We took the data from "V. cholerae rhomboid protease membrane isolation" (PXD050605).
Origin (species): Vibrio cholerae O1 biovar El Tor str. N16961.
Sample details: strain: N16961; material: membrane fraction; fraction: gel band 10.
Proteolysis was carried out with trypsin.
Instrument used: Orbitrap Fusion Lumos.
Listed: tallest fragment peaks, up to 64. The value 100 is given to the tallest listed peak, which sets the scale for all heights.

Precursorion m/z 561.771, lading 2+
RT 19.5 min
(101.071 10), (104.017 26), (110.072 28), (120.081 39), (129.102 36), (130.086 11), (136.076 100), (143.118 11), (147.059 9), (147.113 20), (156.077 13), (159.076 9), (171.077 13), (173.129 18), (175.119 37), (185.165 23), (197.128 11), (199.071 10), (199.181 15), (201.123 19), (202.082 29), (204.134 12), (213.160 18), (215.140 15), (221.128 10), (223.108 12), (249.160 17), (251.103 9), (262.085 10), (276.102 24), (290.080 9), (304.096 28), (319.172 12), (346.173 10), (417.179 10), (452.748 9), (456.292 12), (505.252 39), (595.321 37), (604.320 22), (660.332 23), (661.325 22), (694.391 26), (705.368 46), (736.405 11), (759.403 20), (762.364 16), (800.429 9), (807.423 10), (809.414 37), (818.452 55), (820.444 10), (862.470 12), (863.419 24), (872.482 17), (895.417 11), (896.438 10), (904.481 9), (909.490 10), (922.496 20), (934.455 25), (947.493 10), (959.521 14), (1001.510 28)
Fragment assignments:
* 175.12 = y(1) +R
* 661.33 = y(4) +WNW
* 762.36 = y(5) +T
* 863.42 = y(6) +T
* 934.46 = y(7) +A
* 171.08 = b(2)-H2O
Matches:
#1 TSATTWNWR, highly likely, 90%
Modifications: none; Chemical formula: C50H71N15O15; Intensity explained: 11%; Backbone bonds with an ion: 5 of 8; Protein: Dihydrofolate synthase/folylpolyglutamate synthase (VC_1001, Q9KTA2)
Apparently also in the isolation window: YSLVEDIQR, 2+, precursor 561.79. Ions: b(2) 251.10, y(5) 660.33, y(6) 759.40, y(7) 872.48, y(8) 959.52